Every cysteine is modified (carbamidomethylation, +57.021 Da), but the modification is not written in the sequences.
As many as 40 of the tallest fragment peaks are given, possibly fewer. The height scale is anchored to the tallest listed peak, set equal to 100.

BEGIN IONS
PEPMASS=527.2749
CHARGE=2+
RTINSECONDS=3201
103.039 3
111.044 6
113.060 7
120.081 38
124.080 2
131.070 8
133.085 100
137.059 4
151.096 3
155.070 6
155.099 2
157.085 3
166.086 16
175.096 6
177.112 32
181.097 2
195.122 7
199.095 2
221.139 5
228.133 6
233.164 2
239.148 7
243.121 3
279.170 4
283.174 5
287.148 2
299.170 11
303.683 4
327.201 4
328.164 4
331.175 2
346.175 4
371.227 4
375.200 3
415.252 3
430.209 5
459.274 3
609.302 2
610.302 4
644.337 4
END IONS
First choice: VQAMPTFIF (99%)
Formula: C51H76N10O12S
Monoisotopic mass: 1052.5365 Da
Error: -1.2 ppm
Intensity explained: 27%
Backbone bonds with an ion: 5 of 8
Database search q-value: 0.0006
Protein: Thioredoxin H3 (TRX3, Q42403)
Protein's organism: Arabidopsis thaliana
Order taken from the database: V1-Q2, P5-F7
Ion assignments:
imm(F)	120.081
y1	166.086
b2	228.133
y2	279.170
b3	299.170
internal-PTF-H2O	328.164
internal-PTF	346.175
b4	430.209
b6-H2O	610.302

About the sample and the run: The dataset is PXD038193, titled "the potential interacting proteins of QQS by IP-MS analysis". Sample: Arabidopsis thaliana. Sample conditions: material: anthers; time: flower stage 12-15; genotype: wild type; extract: anti-FLAG immunoprecipitation. The protease here was trypsin. Mass spectrometer: LTQ. Fragmentation method: HCD.